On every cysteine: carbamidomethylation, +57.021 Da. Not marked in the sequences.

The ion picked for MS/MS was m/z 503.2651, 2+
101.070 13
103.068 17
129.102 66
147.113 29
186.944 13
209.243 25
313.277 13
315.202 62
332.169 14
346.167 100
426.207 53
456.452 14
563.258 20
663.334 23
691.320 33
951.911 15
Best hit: RGPDHQPAK
ID confidence: 98%
Mods: none | Calculated monoisotopic mass: 1004.5152 Da | Backbone bonds with an ion: 4 of 8 | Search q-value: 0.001 | Source protein: Zinc finger CCCH-type antiviral protein 1 (ZC3HAV1, Q7Z2W4) | Residues: 696-704 | Neutral mass: 1004.516 Da
Fragment ions: 101.070 is imm. Q, 129.102 is y1-H2O, 147.113 is y1, 315.202 is y3, 346.167 is b6++, 426.207 is b4, 563.258 is b5, 663.334 is a6, 691.320 is b6

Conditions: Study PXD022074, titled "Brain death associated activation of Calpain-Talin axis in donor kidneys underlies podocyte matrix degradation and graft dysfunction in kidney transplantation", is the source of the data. Sample: Homo sapiens. Sample details: run type: fraction series; material: kidney cortex biopsy, pooled; fraction: gel slice 07. enzyme=trypsin. Acquisition was done on Q Exactive HF.